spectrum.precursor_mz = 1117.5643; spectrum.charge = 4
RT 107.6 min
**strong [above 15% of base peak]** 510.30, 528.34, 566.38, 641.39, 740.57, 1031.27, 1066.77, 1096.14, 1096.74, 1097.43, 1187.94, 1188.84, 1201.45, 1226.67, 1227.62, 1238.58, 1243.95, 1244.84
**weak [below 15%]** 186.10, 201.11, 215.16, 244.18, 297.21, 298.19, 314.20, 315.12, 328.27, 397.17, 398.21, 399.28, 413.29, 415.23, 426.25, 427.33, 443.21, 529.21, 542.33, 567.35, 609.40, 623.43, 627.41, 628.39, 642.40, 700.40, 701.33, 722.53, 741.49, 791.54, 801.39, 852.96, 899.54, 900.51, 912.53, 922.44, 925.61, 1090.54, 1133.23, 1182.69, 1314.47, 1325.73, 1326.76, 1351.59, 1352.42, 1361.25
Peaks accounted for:
- y2 +PK, 244.18
- y5 +PPQ, 566.38
- y7 +FW, 899.54
- y10 +PDD, 1226.67
- y11 +V, 1325.73
- y14++ +KNH, 852.96
- y21++, 1187.94
- y27+++, 1031.27
- b2 +AE, 201.11
- b3 +I, 314.20
- b4 +T, 415.23
- b5 +L, 528.34
- b6 +L, 641.39
- b7 +V, 740.57
- b9 +QG, 925.61
- b11 +QE, 1182.69
- b4-H2O, 397.17
- b5-H2O, 510.30
- b6-H2O, 623.43
- b7-H2O, 722.53
- b5 isotope, 529.21
- y5 isotope, 567.35
- b6 isotope, 642.40
- b7 isotope, 741.49
- y10 isotope, 1227.62
- y11 isotope, 1326.76
Rank 1: AEITLLVQGQEPPGFWDVLGGEPSEIKNHVPDDFWPPQPK
Confidence in the match: good, 90%
PTMs: none
Molecular formula: C207H304N50O61
Theoretical neutral mass: 4466.2223 Da
Precursor error: +1.3 ppm
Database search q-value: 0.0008
Organism: Mus musculus
Observed mass: 4466.228 Da

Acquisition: The origin of the sample is Mus musculus. Recorded for this sample: strain: TX1072 female embryonic stem cell line or derived clone; material: embryonic stem cell nuclear extract; extract: anti-FLAG immunoprecipitation, on-bead digest. Enzyme: trypsin. Fragmentation: HCD; instrument: Orbitrap Fusion. Low-resolution MS/MS; allow 0.5 m/z on fragment masses.